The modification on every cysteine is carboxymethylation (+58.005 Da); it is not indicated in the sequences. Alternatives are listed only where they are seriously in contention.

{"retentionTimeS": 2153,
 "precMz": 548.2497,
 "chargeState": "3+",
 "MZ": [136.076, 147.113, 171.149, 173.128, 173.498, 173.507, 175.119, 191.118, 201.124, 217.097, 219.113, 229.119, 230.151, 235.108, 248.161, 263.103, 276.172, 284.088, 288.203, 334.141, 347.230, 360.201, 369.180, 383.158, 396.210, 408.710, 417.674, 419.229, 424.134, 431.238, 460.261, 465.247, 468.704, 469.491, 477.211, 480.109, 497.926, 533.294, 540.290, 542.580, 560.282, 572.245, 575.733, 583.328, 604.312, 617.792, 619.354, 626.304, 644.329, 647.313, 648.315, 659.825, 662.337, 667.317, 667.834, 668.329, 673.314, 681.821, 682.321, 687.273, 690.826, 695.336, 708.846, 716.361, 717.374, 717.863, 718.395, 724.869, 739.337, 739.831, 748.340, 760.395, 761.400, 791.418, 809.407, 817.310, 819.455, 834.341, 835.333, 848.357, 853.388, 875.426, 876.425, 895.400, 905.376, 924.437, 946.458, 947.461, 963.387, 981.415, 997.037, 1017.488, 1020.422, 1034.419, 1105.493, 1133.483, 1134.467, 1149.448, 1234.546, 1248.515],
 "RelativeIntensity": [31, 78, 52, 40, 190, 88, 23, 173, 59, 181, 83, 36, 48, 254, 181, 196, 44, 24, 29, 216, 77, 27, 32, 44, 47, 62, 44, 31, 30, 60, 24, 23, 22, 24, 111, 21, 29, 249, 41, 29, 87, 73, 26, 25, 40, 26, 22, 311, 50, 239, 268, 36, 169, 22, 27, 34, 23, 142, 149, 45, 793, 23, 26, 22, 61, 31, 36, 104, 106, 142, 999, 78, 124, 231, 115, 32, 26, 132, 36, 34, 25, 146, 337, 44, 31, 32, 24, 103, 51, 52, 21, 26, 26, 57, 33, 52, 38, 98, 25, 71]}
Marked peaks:
147.11 y1
173.13 VT-CO internal
201.12 VT internal
229.12 EV internal
230.15 y2-H2O
235.11 a2
248.16 y2
263.10 b2
347.23 y3
417.67 b7++
533.29 y5
542.58 precursor-NH3+++
575.73 b10-NH3++
617.79 y11-NH3++
626.30 y11++
644.33 y6-H2O
662.34 y6
681.82 y12-H2O++
682.32 y12-H2O++ isotope
690.83 y12++
739.34 y13-H2O++
739.83 y13-NH3++
748.34 y13++
809.41 y7
817.31 b7-NH3
834.34 b7
924.44 y8
981.42 b8
Proposed sequence: FDEGRNDFEGEVTK
Confidence: 0.99
Mods: none
Calculated mass: 1641.7271 Da
Error: +0.1 ppm
Cleavages seen: 10 of 13
Likely interfering peptide: FADLSEAANR (2+), giving y1 175.12, b2 219.11, b3 334.14, y3 360.20, y4 431.24, y5 560.28, y6 647.31, y7 760.40, y8 875.43, y9 946.46

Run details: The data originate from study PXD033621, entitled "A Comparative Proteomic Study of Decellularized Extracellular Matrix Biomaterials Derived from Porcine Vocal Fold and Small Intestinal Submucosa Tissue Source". Sample origin: Sus scrofa. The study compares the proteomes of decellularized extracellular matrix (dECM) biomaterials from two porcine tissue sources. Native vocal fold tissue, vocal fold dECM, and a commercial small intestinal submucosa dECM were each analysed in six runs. The sample: material: vocal fold; treatment: native (not decellularized). The proteins were cleaved with trypsin. Instrument of acquisition: Orbitrap Fusion.